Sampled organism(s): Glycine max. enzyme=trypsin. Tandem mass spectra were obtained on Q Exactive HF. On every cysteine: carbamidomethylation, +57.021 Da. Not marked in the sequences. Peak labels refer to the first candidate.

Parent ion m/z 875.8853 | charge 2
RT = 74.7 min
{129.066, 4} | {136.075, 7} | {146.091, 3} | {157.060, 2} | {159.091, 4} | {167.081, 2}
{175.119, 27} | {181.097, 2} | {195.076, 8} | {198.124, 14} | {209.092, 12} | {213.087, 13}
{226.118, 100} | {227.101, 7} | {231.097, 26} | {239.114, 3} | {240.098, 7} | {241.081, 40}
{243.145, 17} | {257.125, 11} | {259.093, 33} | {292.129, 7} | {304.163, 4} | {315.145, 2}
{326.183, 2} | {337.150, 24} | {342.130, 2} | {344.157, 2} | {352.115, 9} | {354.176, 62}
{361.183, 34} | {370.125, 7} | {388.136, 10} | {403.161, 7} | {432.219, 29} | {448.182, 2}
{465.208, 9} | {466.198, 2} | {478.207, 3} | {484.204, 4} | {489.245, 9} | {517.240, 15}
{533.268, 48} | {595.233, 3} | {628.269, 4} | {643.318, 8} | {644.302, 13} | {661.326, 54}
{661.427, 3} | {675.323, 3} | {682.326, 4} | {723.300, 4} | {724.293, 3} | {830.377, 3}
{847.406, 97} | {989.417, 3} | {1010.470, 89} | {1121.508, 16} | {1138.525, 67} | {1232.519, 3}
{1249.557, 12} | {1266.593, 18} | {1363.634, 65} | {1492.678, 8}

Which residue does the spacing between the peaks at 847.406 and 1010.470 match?
gap=163.064; residue=tyrosine (Y); residue mass=163.063

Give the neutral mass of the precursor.
Subtract 1.00728 from the m/z and multiply the result by 2: 1749.756 Da.

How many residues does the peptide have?
It has 14 residues.

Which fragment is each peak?
y1 +R = 175.119, y2 +E = 304.163, y3 +G = 361.183, y4 +A = 432.219, y5 +T = 533.268, y6 +Q = 661.326, y7 +W = 847.406, y8 +Y = 1010.470, y9 +Q = 1138.525, y10 +Q = 1266.593, y11 +P = 1363.634, y11^2 = 682.326, y12 +E = 1492.678, b2 +EE = 259.093, b3 +E = 388.136, y3-NH3 = 344.157, y6-H2O = 643.318, y6-NH3 = 644.302, y7-NH3 = 830.377, y9-NH3 = 1121.508, y10-NH3 = 1249.557, b2-H2O = 241.081, b3-H2O = 370.125, b5-H2O = 595.233, b6-H2O = 723.300, a2 = 231.097, int. AG = 129.066, int. PQ-CO = 198.124, int. EP-H2O = 209.092, int. PQ = 226.118, int. EP = 227.101, int. QQ = 257.125, int. QY = 292.129, int. WQ = 315.145, int. PQQ = 354.176, int. QYW = 478.207, int. EEPQ = 484.204, int. PQQY = 517.240, immonium Y = 136.075, immonium W = 159.091

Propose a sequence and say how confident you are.
EEEPQQYWQTAGER
Assignment confidence: confident